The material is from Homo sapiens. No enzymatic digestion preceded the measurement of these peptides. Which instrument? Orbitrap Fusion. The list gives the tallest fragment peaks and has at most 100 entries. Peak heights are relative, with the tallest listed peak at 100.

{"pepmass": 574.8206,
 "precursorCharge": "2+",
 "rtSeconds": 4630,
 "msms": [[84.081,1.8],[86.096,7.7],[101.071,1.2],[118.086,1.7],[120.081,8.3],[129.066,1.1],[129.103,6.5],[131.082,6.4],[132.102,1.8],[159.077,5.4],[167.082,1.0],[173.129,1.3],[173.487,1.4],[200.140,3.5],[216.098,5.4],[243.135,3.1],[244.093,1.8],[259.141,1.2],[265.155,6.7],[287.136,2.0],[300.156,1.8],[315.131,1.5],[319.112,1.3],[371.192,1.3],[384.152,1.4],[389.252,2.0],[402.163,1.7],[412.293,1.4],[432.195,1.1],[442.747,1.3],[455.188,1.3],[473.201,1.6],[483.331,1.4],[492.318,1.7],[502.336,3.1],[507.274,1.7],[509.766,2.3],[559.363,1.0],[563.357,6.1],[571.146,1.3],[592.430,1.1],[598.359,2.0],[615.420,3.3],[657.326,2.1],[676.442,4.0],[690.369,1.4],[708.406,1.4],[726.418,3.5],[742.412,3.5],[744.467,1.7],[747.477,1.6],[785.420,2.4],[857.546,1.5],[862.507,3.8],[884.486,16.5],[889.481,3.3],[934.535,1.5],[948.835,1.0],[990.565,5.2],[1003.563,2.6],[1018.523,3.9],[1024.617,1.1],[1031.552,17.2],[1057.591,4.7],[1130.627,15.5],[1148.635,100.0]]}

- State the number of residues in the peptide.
  Residues: 12.

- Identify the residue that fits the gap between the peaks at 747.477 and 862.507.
  It works out to 115.030, which fits aspartate (D) (residue mass 115.027).

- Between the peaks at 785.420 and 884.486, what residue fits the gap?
  The spacing of 99.066 matches valine (V), whose residue mass is 99.068.

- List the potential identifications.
  SAGADALAKVFV (prob. 0.99)

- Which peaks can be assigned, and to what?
  118.086: y1
265.155: y2
492.318: y4
563.357: y5
676.442: y6
747.477: y7
862.507: y8
990.565: y10
159.077: b2
216.098: b3
287.136: b4
402.163: b5
473.201: b6
657.326: b8
785.420: b9
884.486: b10
442.747: b10(2+)
1031.552: b11
384.152: b5-18
455.188: b6-18
507.274: b11-18(2+)
131.082: a2
259.141: a4
1003.563: a11
1148.635: parent
244.093: internal-GAD
300.156: internal-DAL
315.131: internal-AGAD
371.192: internal-ADAL
412.293: internal-LAKV
84.081: K-17 immonium
86.096: L/I immonium
120.081: F immonium